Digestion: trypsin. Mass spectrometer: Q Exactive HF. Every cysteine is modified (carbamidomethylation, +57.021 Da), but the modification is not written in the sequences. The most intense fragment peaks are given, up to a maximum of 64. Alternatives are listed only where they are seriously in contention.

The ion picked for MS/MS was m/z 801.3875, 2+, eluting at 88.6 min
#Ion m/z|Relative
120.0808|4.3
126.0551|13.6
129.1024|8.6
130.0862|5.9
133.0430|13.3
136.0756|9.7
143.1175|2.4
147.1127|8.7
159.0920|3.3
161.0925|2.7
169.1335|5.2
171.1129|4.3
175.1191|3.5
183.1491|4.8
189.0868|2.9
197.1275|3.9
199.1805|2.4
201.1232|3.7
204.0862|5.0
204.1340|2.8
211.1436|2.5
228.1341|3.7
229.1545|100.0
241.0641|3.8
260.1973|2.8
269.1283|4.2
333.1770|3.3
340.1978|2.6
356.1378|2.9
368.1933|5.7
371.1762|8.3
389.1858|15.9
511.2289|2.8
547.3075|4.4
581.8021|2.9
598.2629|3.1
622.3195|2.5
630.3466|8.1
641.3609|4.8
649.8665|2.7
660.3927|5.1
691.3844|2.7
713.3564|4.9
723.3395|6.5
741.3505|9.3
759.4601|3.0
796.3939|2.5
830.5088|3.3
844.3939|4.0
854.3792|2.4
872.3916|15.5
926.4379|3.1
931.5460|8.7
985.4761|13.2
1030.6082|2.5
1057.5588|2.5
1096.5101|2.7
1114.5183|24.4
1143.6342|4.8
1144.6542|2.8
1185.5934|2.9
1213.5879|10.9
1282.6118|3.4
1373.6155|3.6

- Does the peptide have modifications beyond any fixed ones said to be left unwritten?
  Modifications to report: none.

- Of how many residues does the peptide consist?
  14 residues.

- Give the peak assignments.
  229.1545 [y2+ +PL]; 389.1858 [y3+ +C]; 189.0868 [b2+ +TS]; 741.3505 [b7+]; 371.1762 [b7++]; 872.3916 [b8+ +M]; 985.4761 [b9+ +L]; 1114.5183 [b10+ +E]; 1213.5879 [b11+ +V]; 1373.6155 [b12+ +C]; 211.1436 [y2-H2O+]; 723.3395 [b7-H2O+]; 854.3792 [b8-H2O+]; 1096.5101 [b10-H2O+]; 161.0925 [a2+]; 713.3564 [a7+]; 844.3939 [a8+]; 1185.5934 [a11+]; 201.1232 [internal-SL]; 356.1378 [internal-SHM]; 511.2289 [internal-HMLE]; 133.0430 [imm(C(cam))]

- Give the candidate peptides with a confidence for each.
  TSSLQSHMLEVCPL
Match confidence: 0.99
Other candidates: -